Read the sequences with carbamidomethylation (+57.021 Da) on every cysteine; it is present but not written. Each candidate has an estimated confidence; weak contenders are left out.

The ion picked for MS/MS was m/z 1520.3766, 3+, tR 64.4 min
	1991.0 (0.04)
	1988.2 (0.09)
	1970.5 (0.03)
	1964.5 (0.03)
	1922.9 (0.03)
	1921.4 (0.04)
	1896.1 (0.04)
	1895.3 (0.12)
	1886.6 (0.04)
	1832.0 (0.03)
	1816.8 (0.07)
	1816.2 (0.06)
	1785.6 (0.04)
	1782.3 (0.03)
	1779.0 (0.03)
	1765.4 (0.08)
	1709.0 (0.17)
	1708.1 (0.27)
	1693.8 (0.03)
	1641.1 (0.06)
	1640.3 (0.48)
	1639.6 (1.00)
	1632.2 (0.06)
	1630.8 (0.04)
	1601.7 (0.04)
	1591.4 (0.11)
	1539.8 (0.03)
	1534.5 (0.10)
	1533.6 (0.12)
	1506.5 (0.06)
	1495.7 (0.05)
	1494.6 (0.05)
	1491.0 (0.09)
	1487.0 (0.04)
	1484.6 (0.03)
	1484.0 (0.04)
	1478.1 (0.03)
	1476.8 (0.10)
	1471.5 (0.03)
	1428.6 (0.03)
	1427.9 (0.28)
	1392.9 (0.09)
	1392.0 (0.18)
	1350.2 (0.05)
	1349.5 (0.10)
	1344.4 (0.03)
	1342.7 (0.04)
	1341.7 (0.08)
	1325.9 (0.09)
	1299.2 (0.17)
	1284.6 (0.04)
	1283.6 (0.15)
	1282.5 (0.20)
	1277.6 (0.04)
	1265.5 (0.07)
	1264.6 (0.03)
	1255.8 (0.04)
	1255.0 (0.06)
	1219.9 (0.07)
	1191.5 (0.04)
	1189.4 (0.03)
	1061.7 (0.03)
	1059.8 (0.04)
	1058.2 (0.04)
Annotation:
- 1341.7: y(12)+
- 1476.8: y(25)++
- 1533.6: y(26)++ +I
- 1639.6: y(28)++ +PD
- 1708.1: y(29)++ +H
- 1895.3: y(32)++ +CTL
- 1282.5: b(12)+
- 1494.6: b(14)+ +PD
- 1061.7: b(20)++
- 1264.6: b(12)-H2O+
- 1392.0: y(23)++ or y(36)+++
- 1283.6: b(12)+ isotope
- 1342.7: y(12)+ isotope
- 1495.7: b(14)+ isotope
Interpretation: TGQVEAGQCTLHPDIVAWSAYCPSCSWRPNMVPIAEEVSR
Reliability: 90%
Calculated monoisotopic mass: 4558.0926 Da | Precursor mass error: +3.4 ppm | Share of listed intensity explained: 41% | Cleavages seen: 7 of 39 | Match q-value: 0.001

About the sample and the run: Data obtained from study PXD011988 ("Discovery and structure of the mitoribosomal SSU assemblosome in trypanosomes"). Sample species: Trypanosoma brucei brucei TREU927. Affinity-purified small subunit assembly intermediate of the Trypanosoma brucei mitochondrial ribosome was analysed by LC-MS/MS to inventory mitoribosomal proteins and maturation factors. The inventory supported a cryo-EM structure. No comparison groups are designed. Sample details: strain: TREU927; material: affinity-purified mitoribosomal small subunit assembly intermediate. Proteolysis: trypsin. Measured on LTQ Orbitrap Elite. The fragment scans are low resolution (about ±0.5 m/z).